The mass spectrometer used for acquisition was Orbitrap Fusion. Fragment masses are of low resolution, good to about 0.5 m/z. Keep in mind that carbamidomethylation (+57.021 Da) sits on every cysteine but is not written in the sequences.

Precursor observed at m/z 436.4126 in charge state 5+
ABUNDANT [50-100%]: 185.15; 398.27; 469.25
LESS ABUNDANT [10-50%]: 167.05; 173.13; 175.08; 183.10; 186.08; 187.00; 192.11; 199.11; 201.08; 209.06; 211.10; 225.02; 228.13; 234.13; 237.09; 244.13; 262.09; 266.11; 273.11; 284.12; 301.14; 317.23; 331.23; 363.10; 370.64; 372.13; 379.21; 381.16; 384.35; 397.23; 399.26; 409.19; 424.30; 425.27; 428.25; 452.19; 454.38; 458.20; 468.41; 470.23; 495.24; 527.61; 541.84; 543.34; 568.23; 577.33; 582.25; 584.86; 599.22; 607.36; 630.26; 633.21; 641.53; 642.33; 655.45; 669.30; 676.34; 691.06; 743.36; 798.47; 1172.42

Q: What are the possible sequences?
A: LNFSHGSHEYHAESIANVR[Label:13C(6)15N(4)], probability 0.99

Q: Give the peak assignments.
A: 185.15 y1, 211.10 b2-NH3, 228.13 b2, 284.12 y2, 372.13 b7++, 398.27 y3, 399.26 y3 iso1, 469.25 y4, 470.23 y4 iso1, 582.25 b5-NH3 or y5, 599.22 b5, 655.45 b11++, 669.30 y6, 691.06 b12++, 743.36 b7, 798.47 y7, 1172.42 b10

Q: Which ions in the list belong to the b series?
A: b2, b5, b7, b10, b11 and b12.

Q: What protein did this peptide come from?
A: Pyruvate kinase PKLR (PKLR, P30613), residues 117 to 135.